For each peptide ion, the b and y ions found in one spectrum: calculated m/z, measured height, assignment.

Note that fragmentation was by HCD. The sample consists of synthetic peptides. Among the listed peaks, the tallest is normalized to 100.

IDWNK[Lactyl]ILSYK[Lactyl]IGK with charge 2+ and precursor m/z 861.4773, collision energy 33
147.113 10 y1
204.134 50 y2
229.118 11 b2
317.218 42 y3
415.198 10 b3
517.334 38 y4
529.241 21 b4
597.361 2 y9++
603.314 2 b9++
680.398 24 y5
729.357 29 b5
767.430 60 y6
842.441 9 b6
880.514 100 y7
993.598 68 y8
1193.714 30 y9
1205.620 2 b9
1307.757 20 y10
1405.736 1 b10
1493.836 2 y11
1608.863 3 y12

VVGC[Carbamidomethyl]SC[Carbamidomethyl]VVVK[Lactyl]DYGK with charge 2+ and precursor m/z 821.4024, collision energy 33
147.113 13 y1
199.144 56 b2
204.134 30 y2
256.166 18 b3
367.198 49 y3
416.196 11 b4
482.225 54 y4
503.228 19 b5
682.341 100 y5
748.350 2 b13++
781.409 86 y6
880.477 93 y7
979.546 43 y8

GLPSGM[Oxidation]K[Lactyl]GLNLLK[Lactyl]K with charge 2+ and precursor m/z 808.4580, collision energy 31
147.113 28 y1
171.113 2 b2
347.229 100 y2
380.189 1 b7++
412.219 1 b5
460.313 30 y3
465.242 8 b9++
522.263 46 b10++
573.397 6 y4
578.805 29 b11++
635.347 10 b12++
687.440 4 y5
816.392 1 b8
929.476 16 b9
1043.519 33 b10
1156.603 25 b11
1269.687 54 b12
1469.803 21 b13

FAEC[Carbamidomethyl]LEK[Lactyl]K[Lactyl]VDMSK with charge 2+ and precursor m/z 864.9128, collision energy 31
147.113 100 y1
219.113 54 b2
234.145 35 y2
348.155 19 b3
365.185 19 y3
390.202 7 y6++
480.212 80 y4
579.281 47 y5
621.270 11 b5
750.313 13 b6
755.860 6 y11++
779.397 62 y6
979.513 43 y7
1108.555 36 y8
1221.640 12 y9
1364.640 2 b10
1582.713 2 b12